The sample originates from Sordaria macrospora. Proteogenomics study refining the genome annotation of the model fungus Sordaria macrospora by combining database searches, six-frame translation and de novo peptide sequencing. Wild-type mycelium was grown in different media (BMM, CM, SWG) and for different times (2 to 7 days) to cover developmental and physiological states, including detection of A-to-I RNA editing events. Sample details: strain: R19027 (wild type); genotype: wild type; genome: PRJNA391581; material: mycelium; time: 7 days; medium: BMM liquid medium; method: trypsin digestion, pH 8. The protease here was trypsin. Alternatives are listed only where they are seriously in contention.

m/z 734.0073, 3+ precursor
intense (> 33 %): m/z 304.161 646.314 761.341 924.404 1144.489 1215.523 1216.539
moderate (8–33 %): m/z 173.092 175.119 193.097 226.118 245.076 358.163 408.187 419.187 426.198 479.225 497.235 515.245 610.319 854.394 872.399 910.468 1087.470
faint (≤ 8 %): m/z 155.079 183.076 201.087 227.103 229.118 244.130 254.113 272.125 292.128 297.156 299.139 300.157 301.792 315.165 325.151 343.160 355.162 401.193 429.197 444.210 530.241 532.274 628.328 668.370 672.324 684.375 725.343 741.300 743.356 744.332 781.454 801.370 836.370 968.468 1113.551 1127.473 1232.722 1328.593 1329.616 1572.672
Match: EAAATAIDEIAGYYDNLDER, 0.99
Modifications: none
Calculated monoisotopic mass: 2198.9968 Da
Backbone bonds with an ion: 18 of 19
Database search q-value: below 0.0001
Species: Sordaria macrospora
Stretches of unproven order: E1-A2
Peak labels:
175.12,y1+
304.16,y2+
419.19,y3+
532.27,y4+
646.31,y5+
761.34,y6+
924.40,y7+
1087.47,y8+
1144.49,y9+
1215.52,y10+
1572.67,y13+
201.09,b2+
272.13,b3+
343.16,b4+
444.21,b5+
515.25,b6+
628.33,b7+
743.36,b8+
872.40,b9+
1113.55,b12+
1127.47,y9-NH3+
183.08,b2-H2O+
254.11,b3-H2O+
325.15,b4-H2O+
426.20,b5-H2O+
497.24,b6-H2O+
610.32,b7-H2O+
725.34,b8-H2O+
854.39,b9-H2O+
173.09,a2+
244.13,a3+
315.17,a4+
229.12,ID internal
245.08,DE internal
292.13,AGY internal
300.16,AID internal
358.16,IDE internal
429.20,AIDE internal
Another precursor seems to contribute: VLRPSDIPLIQHANIENLPENYFLK (4+), giving b6+ 668.37, y5+ 684.38, b7+ 781.45, y7+ 910.47